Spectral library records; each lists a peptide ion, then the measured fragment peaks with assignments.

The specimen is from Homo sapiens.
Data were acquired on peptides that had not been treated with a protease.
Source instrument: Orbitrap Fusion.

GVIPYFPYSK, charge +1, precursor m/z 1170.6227
144.016	1	?
147.112	1	y1
172.475	1	?
173.437	6	?
173.446	22	?
181.098	2	?
211.144	2	internal IP
216.135	5	y2-H2O
217.134	3	internal FP-CO
228.170	2	?
233.129	45	internal PY-CO
234.145	30	y2
245.129	6	internal FP
249.126	2	?
254.150	2	?
261.124	58	internal PY
270.181	2	b3
278.151	12	?
278.935	2	?
288.698	2	?
290.912	2	?
299.677	2	?
317.007	2	?
317.031	4	?
317.052	4	?
317.072	2	?
339.239	2	a4
348.156	11	internal PYS
366.166	2	?
367.234	4	b4
377.790	2	?
380.196	4	?
388.222	3	?
397.209	16	y3
408.192	25	internal PYF
422.106	4	?
465.214	11	?
476.252	13	y4-H2O
494.261	100	y4
505.246	6	internal PYFP
536.288	12	?
564.283	13	?
623.318	8	y5-H2O
640.315	3	?
641.329	24	y5
649.372	6	?
784.057	3	?
880.590	7	?
880.704	5	?
901.448	45	y7
913.441	3	?
1014.529	5	y8
1075.897	3	?
Estimated confidence: 0.99

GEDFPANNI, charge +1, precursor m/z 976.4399
141.102	14	?
159.077	8	a2
167.082	7	?
169.098	30	?
186.124	9	?
187.072	23	b2
212.067	6	?
229.094	19	?
235.108	14	?
245.129	6	?
246.146	10	y2
255.146	6	?
283.140	68	internal PAN
284.088	7	?
284.125	12	?
301.115	7	?
302.099	64	b3
326.135	12	?
328.113	8	?
343.161	18	?
352.162	11	?
353.146	7	?
355.162	9	?
360.188	12	y3
369.190	12	?
380.157	22	?
381.141	24	?
397.184	43	internal PANN
398.168	100	?
399.151	17	?
403.163	7	?
404.146	6	?
415.194	14	?
421.173	15	a4
424.183	11	?
447.189	6	?
449.168	7	b4
452.178	13	?
465.246	7	?
466.230	17	?
470.187	11	?
482.273	7	?
483.258	28	?
493.242	7	?
494.226	12	?
510.268	12	?
511.252	45	y5-NH3
518.226	14	a5
521.199	7	?
528.278	94	y5
545.237	6	?
546.222	7	b5
566.222	6	?
567.207	12	?
584.234	5	?
589.263	9	a6
599.249	6	b6-H2O
617.261	6	b6
675.348	9	y6
681.248	7	?
682.233	7	?
686.280	10	?
714.278	5	b7-NH3
828.316	7	b8-NH3
Estimated confidence: 0.99